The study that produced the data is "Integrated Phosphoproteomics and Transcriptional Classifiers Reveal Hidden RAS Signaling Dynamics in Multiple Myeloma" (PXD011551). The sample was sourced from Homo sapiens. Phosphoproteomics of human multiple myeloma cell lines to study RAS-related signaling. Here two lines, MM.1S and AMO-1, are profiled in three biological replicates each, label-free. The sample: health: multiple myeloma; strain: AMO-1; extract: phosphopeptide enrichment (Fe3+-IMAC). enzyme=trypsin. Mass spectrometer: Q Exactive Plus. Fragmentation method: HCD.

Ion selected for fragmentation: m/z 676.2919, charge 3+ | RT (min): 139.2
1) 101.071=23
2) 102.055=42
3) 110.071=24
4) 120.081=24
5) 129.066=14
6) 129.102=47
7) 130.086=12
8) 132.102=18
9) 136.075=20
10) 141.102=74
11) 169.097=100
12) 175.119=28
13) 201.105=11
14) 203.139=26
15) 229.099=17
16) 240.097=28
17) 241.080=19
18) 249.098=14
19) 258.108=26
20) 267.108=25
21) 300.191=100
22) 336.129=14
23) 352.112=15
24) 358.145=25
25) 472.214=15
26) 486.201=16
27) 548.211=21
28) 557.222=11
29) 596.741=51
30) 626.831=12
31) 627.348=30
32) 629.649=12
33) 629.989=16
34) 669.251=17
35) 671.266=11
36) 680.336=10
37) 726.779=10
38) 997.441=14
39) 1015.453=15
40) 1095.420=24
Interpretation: EHS[Phospho]PRPAEEPMEQEPAL, 90%
Modifications: phosphorylation on S3
Calculated monoisotopic mass: 2025.8503 Da
Mass error: +1.7 ppm
Matched intensity: 73%
Backbone bonds with an ion: 6 of 16
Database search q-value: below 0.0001
Organism: Homo sapiens
Observed mass: 2025.854 Da
Order taken from the database: E1-H2, S3-E9, P10-M11, E12-E14
Peak labels: immonium Q 101.071, a1 102.055, immonium H 110.071, y1 132.102, internal PA-28 141.102, internal PA 169.097, internal PM-28 201.105, y2 203.139, internal PM 229.099, internal EQ-18 240.097, b2-18 249.098, internal EQ 258.108, b2 267.108, y3 300.191, b3-98 336.129, internal EPM 358.145, internal PMEQ 486.201, b9-18^2 548.211, b9^2 557.222, b10-18^2 596.741, b5-18 669.251, b11^2 671.266, internal PRPAEE 680.336, b12-18^2 726.779, b9-98 1015.453, b9-18 1095.420